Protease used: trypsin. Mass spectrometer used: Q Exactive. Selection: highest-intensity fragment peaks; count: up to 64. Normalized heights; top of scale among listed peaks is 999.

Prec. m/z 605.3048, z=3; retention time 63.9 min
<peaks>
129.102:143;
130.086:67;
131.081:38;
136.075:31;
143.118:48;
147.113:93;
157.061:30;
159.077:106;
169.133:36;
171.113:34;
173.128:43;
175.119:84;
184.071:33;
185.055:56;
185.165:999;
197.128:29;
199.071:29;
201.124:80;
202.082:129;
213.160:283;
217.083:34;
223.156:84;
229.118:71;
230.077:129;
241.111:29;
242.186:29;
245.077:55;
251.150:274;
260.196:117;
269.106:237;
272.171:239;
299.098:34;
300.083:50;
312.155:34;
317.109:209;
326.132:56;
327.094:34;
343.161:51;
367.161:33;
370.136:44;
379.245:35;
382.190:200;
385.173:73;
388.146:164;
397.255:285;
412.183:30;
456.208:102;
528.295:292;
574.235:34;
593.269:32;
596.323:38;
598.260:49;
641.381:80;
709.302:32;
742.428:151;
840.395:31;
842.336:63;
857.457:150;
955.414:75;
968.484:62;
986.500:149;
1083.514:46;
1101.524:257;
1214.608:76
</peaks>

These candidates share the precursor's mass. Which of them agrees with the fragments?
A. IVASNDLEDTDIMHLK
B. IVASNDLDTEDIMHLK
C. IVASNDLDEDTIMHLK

Candidate C. Matched b and y ions per candidate: 9 for A, 9 for B and 11 for C.

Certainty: near certain
Annotated peaks: 129.102: y1-H2O; 130.086: y1-NH3; 131.081: internal AS-CO; 143.118: internal VA-CO; 147.113: y1; 159.077: internal AS; 171.113: internal VA; 184.071: internal SN-H2O; 185.165: a2; 199.071: internal DT-H2O; 201.124: internal DL-CO; 202.082: internal SN; 213.160: b2; 217.083: internal DT; 223.156: internal HL-CO; 229.118: internal DL; 230.077: internal ND; 241.111: internal MH-CO; 242.186: y2-H2O; 245.077: internal DE; 251.150: internal HL; 260.196: y2; 269.106: internal MH; 299.098: internal SND-H2O; 317.109: internal SND; 343.161: internal NDL; 379.245: y3-H2O; 382.190: internal IMH; 388.146: internal ASND; 397.255: y3; 528.295: y4; 641.381: y5; 742.428: y6; 857.457: y7; 968.484: y8-H2O; 986.500: y8; 1083.514: y9-H2O; 1101.524: y9; 1214.608: y10